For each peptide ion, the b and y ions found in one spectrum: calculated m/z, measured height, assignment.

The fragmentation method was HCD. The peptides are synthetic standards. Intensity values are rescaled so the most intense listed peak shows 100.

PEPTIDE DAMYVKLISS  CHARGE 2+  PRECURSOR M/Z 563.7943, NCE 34
[
106.050, 66 y1
187.071, 87 b2
193.082, 100 y2
306.166, 4 y3
318.112, 83 b3
419.250, 6 y4
481.175, 39 b4
547.345, 64 y5
580.244, 30 b5
646.413, 66 y6
708.339, 6 b6
809.477, 47 y7
821.423, 58 b7
934.507, 14 b8
940.517, 7 y8
]

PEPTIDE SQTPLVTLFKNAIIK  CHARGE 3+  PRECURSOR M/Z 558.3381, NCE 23
[
147.113, 1 y1
216.098, 39 b2
317.146, 12 b3
524.332, 1 y9^2+
558.327, 46 b10^2+
573.866, 1 y10^2+
630.408, 2 y11^2+
678.934, 71 y12^2+
729.458, 100 y13^2+
833.524, 1 y7
]

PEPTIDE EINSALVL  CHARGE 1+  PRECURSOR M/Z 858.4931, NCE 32
[
231.170, 8 y2
243.134, 32 b2
357.177, 27 b3
444.209, 18 b4
515.246, 100 b5
628.330, 38 b6
]

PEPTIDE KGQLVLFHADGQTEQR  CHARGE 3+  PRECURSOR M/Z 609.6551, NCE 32
[
175.119, 17 y1
186.124, 11 b2
303.178, 51 y2
314.182, 8 b3
427.266, 9 b4
432.220, 7 y3
462.277, 48 b8^2+
497.795, 15 b9^2+
521.239, 73 y9^2+
526.335, 19 b5
533.268, 20 y4
555.309, 26 b10^2+
583.819, 6 b11^2+
594.773, 25 y10^2+
639.419, 23 b6
647.849, 7 b12^2+
651.315, 23 y11^2+
661.326, 8 y5
698.373, 3 b13^2+
700.849, 21 y12^2+
718.348, 71 y6
757.392, 17 y13^2+
762.894, 4 b14^2+
786.487, 64 b7
821.421, 7 y14^2+
826.923, 1 b15^2+
833.375, 84 y7
849.932, 46 y15^2+
904.412, 100 y8
923.546, 4 b8
1041.471, 27 y9
1188.539, 16 y10
1301.623, 9 y11
1400.692, 3 y12
]

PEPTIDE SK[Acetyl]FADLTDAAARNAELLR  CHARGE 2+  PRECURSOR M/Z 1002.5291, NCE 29
[
175.119, 26 y1
258.145, 16 b2
401.287, 12 y3
405.213, 10 b3
542.815, 96 y10^2+
591.277, 4 b5
704.361, 3 b6
707.394, 100 y13^2+
764.908, 4 y14^2+
800.426, 4 y15^2+
873.960, 7 y16^2+
920.436, 9 b8
1084.622, 17 y10
1603.771, 7 b15
1829.939, 4 b17
]

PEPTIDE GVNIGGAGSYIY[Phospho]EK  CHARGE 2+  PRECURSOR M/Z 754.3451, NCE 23
[
147.113, 3 y1
157.097, 6 b2
271.140, 50 b3
276.155, 4 y2
384.224, 16 b4
441.246, 9 b5
498.267, 3 b6
519.185, 20 y3
562.737, 2 y10^2+
569.304, 8 b7
619.279, 9 y11^2+
626.326, 2 b8
632.269, 6 y4
676.300, 21 y12^2+
713.358, 2 b9
795.332, 7 y5
882.365, 7 y6
939.386, 32 y7
989.505, 5 b11
1010.423, 10 y8
1067.444, 29 y9
1124.466, 100 y10
1232.535, 3 b12
1237.550, 13 y11
1351.593, 2 y12
]

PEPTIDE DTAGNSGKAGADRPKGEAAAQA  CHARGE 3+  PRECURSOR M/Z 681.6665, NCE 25
[
217.082, 18 b2
218.114, 28 y2
288.119, 3 b3
289.151, 10 y3
345.140, 6 b4
360.188, 1 y4
459.183, 3 b5
499.773, 4 y10^2+
546.215, 3 b6
601.281, 7 b13^2+
656.834, 4 y14^2+
713.855, 3 b15^2+
749.392, 7 y16^2+
792.908, 9 y17^2+
806.887, 7 b17^2+
842.406, 13 b18^2+
849.930, 7 y18^2+
877.924, 40 b19^2+
878.440, 52 y19^2+
913.443, 100 b20^2+
913.959, 97 y20^2+
977.472, 4 b21^2+
1045.454, 3 b12
]

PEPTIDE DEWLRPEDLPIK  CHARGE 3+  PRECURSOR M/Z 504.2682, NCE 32
[
147.113, 22 y1
245.077, 20 b2
260.197, 4 y2
357.250, 24 y3
406.232, 5 y7^2+
431.156, 3 b3
470.334, 24 y4
484.282, 19 y8^2+
540.824, 60 y9^2+
633.864, 100 y10^2+
698.385, 3 y11^2+
700.341, 1 b5
797.394, 35 b6
811.456, 13 y7
1154.548, 1 b9
]